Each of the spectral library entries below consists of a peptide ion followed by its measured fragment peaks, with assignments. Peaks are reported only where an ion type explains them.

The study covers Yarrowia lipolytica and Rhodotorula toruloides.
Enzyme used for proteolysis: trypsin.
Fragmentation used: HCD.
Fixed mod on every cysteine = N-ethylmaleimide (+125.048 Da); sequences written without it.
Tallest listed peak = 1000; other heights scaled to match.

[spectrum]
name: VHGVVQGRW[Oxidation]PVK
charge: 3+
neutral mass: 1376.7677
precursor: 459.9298
# mz  abundance  annotation
886.494  162  y7
758.431  158  y6
639.858  154  y11++
616.337  58  b11++
571.329  759  y10++
566.805  223  b10++
542.817  46  y9++
527.295  34  y4-H2O
518.279  263  b9++
493.283  165  y8++
443.751  54  y7++
426.907  1000  y11+++
417.244  37  b8++
393.224  69  b4
343.234  48  y3
294.155  99  b3
276.146  33  b3-H2O
256.164  36  internal-GVV
237.134  404  b2
209.139  135  a2
195.088  48  internal-HG
157.095  41  internal-GV
147.111  207  y1
130.085  210  y1-NH3
129.101  225  y1-H2O
110.070  251  immonium H
Match probability: 0.90

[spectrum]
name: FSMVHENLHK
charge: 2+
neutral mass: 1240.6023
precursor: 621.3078
# mz  abundance  annotation
958.447  258  b8
876.464  187  y7
777.400  1000  y6
640.344  280  y5
612.300  622  precursor-H2O++
547.776  520  y9++
504.260  434  y8++
389.203  210  y6++
348.138  230  b3-H2O
284.169  287  y2
147.112  218  y1
129.101  143  y1-H2O
120.080  178  immonium F
110.070  415  immonium H
Match probability: 0.99